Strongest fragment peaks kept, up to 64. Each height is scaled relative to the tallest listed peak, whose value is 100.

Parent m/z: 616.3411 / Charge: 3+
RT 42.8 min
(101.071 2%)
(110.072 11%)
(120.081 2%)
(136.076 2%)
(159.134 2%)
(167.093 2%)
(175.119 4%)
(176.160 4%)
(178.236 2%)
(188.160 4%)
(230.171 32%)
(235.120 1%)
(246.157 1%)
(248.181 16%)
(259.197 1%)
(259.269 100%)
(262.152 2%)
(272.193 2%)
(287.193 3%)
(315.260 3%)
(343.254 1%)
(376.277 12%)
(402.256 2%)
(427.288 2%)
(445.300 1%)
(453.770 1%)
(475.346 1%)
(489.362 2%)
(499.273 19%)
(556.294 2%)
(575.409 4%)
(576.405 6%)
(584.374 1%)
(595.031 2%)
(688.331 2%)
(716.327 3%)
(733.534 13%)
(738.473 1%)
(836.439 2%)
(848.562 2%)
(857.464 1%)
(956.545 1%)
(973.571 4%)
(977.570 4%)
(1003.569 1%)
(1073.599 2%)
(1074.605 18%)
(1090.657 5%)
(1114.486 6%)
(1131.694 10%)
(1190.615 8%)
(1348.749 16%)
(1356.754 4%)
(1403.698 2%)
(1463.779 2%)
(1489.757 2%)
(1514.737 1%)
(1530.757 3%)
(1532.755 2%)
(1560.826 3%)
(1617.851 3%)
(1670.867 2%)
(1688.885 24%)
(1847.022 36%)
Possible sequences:
  (+229.16)-GPN(+0.98)GC(+57.02)PWDK(+229.16)K(+229.16) | 99%
Chemical formula: C74[13C]12H134N17[15N]3O22S
Explained intensity: 37%
Backbone bonds with an ion: 8 of 9
Source protein: Uncharacterized protein YabN (yabN, P37556)
Species: Bacillus subtilis
Neutral mass: 1846.001 Da
Residues the ladder does not order: P6-W7
Ions assigned:
- intact tag, 230.171
- a1, 259.197
- b1, 287.193
- y1, 376.277
- b3, 499.273
- b4, 556.294
- a5, 688.331
- b5, 716.327
- y2, 733.534
- y3, 848.562
- b8, 1114.486
- y5, 1131.694
- y7, 1348.749
- y8, 1463.779
- y9, 1560.826
- precursor, 1847.022

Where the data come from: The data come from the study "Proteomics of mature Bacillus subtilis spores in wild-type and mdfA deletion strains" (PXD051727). The sample was prepared from Bacillus subtilis PY79. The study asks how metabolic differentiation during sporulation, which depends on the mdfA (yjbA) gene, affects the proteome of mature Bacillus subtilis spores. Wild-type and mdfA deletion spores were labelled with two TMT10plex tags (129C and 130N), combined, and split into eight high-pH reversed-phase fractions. The sample: strain: PY79; material: mature spores; extract: high pH reversed-phase peptide fraction; fraction: 5. Enzyme: trypsin. Note that the instrument was Orbitrap Fusion.